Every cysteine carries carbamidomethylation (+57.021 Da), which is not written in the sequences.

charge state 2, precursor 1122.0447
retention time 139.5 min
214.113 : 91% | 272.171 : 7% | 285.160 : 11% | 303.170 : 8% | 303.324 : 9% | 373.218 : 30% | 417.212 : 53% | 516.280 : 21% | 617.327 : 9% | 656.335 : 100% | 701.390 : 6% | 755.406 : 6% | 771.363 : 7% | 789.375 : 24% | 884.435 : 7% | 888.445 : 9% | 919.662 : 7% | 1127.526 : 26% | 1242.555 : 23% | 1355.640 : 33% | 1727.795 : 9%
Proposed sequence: [Acetyl]-IFNVTGDVIDGGEEVPADTPR (very likely)
Chemical formula: C97H151N25O36
Monoisotopic mass: 2242.0754 Da
Error: -0.2 ppm
From protein: ATP synthase subunit beta (atpD, B9L7Y7)
Protein positions: 90-110
Neutral mass: 2242.075 Da
Residues whose order the peaks leave open: I1-F2, G6-D7, G11-E14, P16-D18, P20-R21
Interpreted peaks: 272.171 [y(2)]; 285.160 [b(2)-18]; 303.170 [b(2)]; 373.218 [y(3)]; 417.212 [b(3)]; 516.280 [b(4)]; 617.327 [b(5)]; 656.335 [y(6)]; 755.406 [y(7)]; 771.363 [b(7)-18]; 789.375 [b(7)]; 888.445 [b(8)]; 1127.526 [y(11)]; 1242.555 [y(12)]; 1355.640 [y(13)]; 1727.795 [y(17)]

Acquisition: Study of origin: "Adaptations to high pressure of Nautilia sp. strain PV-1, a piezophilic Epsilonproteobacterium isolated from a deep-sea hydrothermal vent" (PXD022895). Material from Nautilia sp. PV-1 was analysed. Experimental condition: strain: PV-1; material: cells; genome: NZ_CP026530. The digestion used trypsin. For these measurements the instrument was Q Exactive HF.